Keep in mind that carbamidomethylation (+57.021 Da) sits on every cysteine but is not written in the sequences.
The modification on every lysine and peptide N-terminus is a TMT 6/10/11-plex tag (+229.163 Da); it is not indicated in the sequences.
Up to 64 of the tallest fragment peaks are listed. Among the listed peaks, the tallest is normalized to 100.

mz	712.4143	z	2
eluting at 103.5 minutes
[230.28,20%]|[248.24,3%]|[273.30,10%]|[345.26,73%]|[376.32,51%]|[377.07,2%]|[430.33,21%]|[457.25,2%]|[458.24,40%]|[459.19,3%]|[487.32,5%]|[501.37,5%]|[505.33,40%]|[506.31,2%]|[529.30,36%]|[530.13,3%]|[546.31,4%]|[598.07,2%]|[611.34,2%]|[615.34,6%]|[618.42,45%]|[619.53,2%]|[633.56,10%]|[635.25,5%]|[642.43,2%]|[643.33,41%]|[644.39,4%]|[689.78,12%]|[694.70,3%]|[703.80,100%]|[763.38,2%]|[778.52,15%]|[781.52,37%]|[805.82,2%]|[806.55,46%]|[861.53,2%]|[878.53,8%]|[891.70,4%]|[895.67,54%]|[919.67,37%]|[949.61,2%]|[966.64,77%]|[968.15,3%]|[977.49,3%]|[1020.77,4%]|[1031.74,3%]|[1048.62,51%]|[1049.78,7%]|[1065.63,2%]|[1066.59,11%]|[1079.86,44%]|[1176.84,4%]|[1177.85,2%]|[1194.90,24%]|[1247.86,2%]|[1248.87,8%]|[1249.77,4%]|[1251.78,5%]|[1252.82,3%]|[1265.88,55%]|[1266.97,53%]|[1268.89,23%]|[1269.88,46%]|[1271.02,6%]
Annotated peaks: y1 +K 376.32 | y2 +E 505.33 | y3 +L 618.42 | y4 +Y 781.52 | y5 +N 895.67 | y6 +A 966.64 | y7 +I 1079.86 | b1 +D 345.26 | b2 +I 458.24 | b3 +A 529.30 | b4 +N 643.33 | b5 +Y 806.55 | b6 +L 919.67 | b7 +E 1048.62 | y2-18 487.32 | y5-17 878.53 | y6-17 949.61 | b7-17 1031.74 | a2 430.33 | a3 501.37 | a4 615.34 | a5 778.52 | prec-18(2+) 703.80 | b2 isotope 459.19 | y2 isotope 506.31 | b3 isotope 530.13 | y3 isotope 619.53 | b4 isotope 644.39 | b7 isotope 1049.78
Assignment: DIANYLEK (secure, 99%)
PTMs: only the fixed ones | Theoretical neutral mass: 1422.8124 Da | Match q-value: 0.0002 | Order not shown by the fragments: none

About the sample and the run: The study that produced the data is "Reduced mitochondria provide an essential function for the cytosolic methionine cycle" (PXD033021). The specimen is from Paratrimastix pyriformis. Sample conditions: material: cells; tmt channels: differential centrifugation subcellular fractions (LOPIT). The protein sample was treated with trypsin for digestion. Run on Orbitrap Fusion, fragmented with CID. Expect fragment mass errors of up to 0.5 m/z.